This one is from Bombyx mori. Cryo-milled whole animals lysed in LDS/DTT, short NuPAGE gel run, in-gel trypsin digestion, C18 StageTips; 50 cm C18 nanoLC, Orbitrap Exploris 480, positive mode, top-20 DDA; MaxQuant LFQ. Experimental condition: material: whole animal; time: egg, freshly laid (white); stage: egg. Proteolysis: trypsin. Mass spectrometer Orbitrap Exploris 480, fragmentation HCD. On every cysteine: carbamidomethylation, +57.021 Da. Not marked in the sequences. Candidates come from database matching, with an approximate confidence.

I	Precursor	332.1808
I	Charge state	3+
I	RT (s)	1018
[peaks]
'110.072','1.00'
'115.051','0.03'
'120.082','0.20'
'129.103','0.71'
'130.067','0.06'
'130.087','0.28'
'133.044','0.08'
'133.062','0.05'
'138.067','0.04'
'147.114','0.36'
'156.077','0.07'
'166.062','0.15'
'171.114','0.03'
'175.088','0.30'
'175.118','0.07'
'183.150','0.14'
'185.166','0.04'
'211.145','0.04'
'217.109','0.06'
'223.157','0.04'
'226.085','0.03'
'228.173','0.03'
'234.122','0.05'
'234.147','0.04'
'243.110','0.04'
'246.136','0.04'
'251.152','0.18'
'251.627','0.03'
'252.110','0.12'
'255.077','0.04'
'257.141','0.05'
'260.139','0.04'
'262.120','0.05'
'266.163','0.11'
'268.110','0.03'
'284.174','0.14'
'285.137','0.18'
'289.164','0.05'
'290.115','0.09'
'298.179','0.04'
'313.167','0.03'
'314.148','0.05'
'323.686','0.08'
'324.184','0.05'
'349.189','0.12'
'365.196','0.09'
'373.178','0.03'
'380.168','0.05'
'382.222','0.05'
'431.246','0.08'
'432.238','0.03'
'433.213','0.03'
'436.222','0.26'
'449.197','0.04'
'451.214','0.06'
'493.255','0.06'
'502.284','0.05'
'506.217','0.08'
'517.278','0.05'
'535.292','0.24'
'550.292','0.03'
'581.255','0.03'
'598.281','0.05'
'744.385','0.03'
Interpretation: IHNQAFHK [99%]
Modifications: none | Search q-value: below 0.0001 | Source protein: Uncharacterized protein (A0A8R2LV52) | Neutral mass: 993.521 Da
Peak annotations: 110.07 -> imm(H), 120.08 -> imm(F), 129.10 -> y1-H2O, 130.09 -> y1-NH3, 147.11 -> y1, 223.16 -> a2, 251.15 -> b2, 266.16 -> y2-H2O, 284.17 -> y2, 314.15 -> int(NQA), 365.20 -> b3, 380.17 -> int(HNQ), 431.25 -> y3, 493.26 -> b4, 502.28 -> y4, 744.39 -> y6